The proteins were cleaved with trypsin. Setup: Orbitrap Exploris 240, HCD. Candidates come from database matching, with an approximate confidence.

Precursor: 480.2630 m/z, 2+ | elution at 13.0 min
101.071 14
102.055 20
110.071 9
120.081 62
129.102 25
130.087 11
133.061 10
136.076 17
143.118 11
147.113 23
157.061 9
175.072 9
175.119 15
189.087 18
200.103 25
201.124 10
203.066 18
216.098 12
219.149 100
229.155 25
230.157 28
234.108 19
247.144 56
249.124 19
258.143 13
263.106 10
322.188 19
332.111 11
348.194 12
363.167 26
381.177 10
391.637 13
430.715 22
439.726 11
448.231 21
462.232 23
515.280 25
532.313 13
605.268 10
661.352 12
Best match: QGIESAVQK
Certainty: about even
Next best: AQVESAVQK (less likely)
The evidence is split between these peptides.
Peak assignments, taking the likeliest candidate:
101.071 14 a1
102.055 20 immonium E
110.071 9 unknown
120.081 62 unknown
129.102 25 y1-H2O
130.087 11 y1-NH3
133.061 10 unknown
136.076 17 unknown
143.118 11 unknown
147.113 23 y1
157.061 9 unknown
175.072 9 unknown
175.119 15 unknown
189.087 18 unknown
200.103 25 unknown
201.124 10 unknown
203.066 18 unknown
216.098 12 unknown
219.149 100 unknown
229.155 25 unknown
230.157 28 unknown
234.108 19 unknown
247.144 56 unknown
249.124 19 unknown
258.143 13 y2-NH3
263.106 10 unknown
322.188 19 unknown
332.111 11 unknown
348.194 12 unknown
363.167 26 unknown
381.177 10 unknown
391.637 13 unknown
430.715 22 unknown
439.726 11 unknown
448.231 21 unknown
462.232 23 unknown
515.280 25 y5-NH3
532.313 13 y5
605.268 10 unknown
661.352 12 y6